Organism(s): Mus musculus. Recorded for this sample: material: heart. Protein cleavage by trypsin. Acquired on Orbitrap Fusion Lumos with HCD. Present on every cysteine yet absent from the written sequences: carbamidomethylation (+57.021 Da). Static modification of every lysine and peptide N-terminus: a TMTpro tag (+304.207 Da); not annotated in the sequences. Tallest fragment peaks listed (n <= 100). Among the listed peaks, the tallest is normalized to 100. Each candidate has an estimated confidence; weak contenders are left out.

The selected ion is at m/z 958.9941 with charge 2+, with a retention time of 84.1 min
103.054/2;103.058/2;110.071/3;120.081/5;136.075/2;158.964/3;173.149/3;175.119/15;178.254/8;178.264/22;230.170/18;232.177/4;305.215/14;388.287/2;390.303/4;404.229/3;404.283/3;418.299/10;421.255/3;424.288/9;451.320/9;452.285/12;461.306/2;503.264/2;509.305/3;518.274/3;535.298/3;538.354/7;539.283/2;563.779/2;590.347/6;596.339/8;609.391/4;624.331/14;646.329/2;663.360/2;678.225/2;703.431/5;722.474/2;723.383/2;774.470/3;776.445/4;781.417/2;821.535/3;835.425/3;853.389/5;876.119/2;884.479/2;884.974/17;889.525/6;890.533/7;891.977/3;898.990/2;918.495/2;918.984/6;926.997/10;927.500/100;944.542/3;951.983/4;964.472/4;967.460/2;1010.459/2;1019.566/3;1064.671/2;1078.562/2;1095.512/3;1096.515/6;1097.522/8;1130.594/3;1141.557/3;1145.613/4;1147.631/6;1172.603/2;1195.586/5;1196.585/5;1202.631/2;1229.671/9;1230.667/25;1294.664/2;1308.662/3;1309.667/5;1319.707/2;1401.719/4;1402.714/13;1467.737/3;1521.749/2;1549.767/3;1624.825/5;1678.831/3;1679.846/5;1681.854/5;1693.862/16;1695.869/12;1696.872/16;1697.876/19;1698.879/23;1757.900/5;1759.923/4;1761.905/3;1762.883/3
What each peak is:
175.119  y1+ +R
421.255  y3+ +FV
535.298  y4+ +N
663.360  y5+ +Q
776.445  y6+ +I
889.525  y7+ +I
452.285  b1+ +F
509.305  b2+ +G
624.331  b3+ +D
1141.557  b7+
404.229  y3-NH3+
518.274  y4-NH3+
646.329  y5-NH3+
1229.671  y10-CH4SO+
1401.719  y12-CH4SO+
835.425  b5-CH4SO+
964.472  b6-CH4SO+
1010.459  b6-H2O+
424.288  a1+
596.339  a3+
926.997  prec-CH4SO++
120.081  F immonium
305.215  tag ion
Sequence: FGDM[+15.9949]QEIIQNFVR
ID confidence: 0.90
Formula: C79[13C]7H134N20[15N]2O25S
Calculated mass: 1915.9787 Da
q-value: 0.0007
Order not fixed by the main ion series: M4-E6, F11-V12
Likely also present: ICCDLEVLASK (2+), giving y1+ 451.320, y2+ 538.354, y3+ 609.391, y4+ 722.474, b4+ 853.389, b6+ 1095.512